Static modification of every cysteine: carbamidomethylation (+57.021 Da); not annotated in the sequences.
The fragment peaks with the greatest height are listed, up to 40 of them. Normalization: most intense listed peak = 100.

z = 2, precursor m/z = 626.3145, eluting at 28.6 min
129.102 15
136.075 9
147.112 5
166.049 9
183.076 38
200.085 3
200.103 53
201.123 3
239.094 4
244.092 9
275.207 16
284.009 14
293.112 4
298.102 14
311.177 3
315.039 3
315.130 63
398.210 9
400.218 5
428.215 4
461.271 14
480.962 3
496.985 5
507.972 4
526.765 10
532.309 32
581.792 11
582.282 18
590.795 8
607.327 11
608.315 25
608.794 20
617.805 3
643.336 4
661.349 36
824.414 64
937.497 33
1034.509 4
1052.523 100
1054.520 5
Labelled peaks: y9 (1052.523); y7 (824.414); b3 (315.130); b2 (200.103); b2-NH3 (183.076); y6 (661.349); y8 (937.497); y5 (532.309); y10-NH3 2+ (582.282); y2 (275.207); y1-H2O (129.102); y4 (461.271); b3-NH3 (298.102); y10-H2O 2+ (581.792); y9 2+ (526.765); imm(Y) (136.075); internal QD (244.092); y10 2+ (590.795); a4 (400.218); y1 (147.112); y9-H2O (1034.509); b4 (428.215); internal YE (293.112); y6-H2O (643.336); parent-NH3 2+ (617.805)
Interpretation: AQDLYEAGEKK
Confidence: 99%
Also possible: none close
PTMs: none | Molecular formula: C54H86N14O20 | Calculated mass: 1250.6143 Da | Precursor mass error: +0.1 ppm | Protein match: Annexin A4 (ANXA4, P09525) | Position in protein: 175-185 | Observed mass: 1250.614 Da

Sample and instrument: The sample under study is from Homo sapiens. Spectra were acquired by HCD fragmentation.